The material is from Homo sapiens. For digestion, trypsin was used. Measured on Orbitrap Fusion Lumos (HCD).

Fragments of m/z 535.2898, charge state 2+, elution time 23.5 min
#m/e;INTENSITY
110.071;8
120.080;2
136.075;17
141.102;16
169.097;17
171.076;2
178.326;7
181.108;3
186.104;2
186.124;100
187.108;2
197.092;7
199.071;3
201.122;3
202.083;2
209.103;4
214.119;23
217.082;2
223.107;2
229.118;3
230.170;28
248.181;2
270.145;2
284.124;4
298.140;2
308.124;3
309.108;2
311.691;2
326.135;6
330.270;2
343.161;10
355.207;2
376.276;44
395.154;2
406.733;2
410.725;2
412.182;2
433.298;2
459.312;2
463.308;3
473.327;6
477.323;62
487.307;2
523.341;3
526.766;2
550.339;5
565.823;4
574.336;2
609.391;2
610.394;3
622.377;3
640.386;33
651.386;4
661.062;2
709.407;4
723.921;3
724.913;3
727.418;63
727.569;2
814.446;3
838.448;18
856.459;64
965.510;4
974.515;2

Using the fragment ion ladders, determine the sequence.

Precursor (2+) at m/z 535.2898: neutral mass 1068.565 Da.

From a start of water plus a proton (19.018), the y ions read from the C-terminal end:
y1 376.276: +357.258 = K(+229.16)
y2 477.323: +101.047 = T
y3 640.386: +163.063 = Y
y4 727.418: +87.032 = S
y5 856.459: +129.041 = E
MH+ exceeds the last y ion by 213.11, corresponding to perhaps G + R, or N + V (order unknown)

The b ions, taken from the N-terminus, build up from a proton (1.007):
b2 214.119: +213.112 = perhaps G + R, or N + V (order unknown)
b3 343.161: +129.042 = E

Reading, N- to C-terminus: [213.112 Da]ESYTK[+229.1629] (unresolved stretches are given as masses).

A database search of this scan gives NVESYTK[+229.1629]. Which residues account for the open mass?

213.112 = NV (calculated 213.111)
Peptide mass: 1068.565 Da (calculated).

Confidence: high
Fragment assignments:
376.276	y1
477.323	y2
640.386	y3
727.418	y4
856.459	y5
214.119	b2
343.161	b3
459.312	y2-H2O
622.377	y3-H2O
709.407	y4-H2O
355.207	y4-H2O 2+
838.448	y5-H2O
197.092	b2-NH3
326.135	b3-NH3
412.182	b4-H2O
186.124	a2
199.071	int. ES-H2O
201.122	int. VE-CO
217.082	int. ES
229.118	int. VE
136.075	imm. Y
230.170	tag ion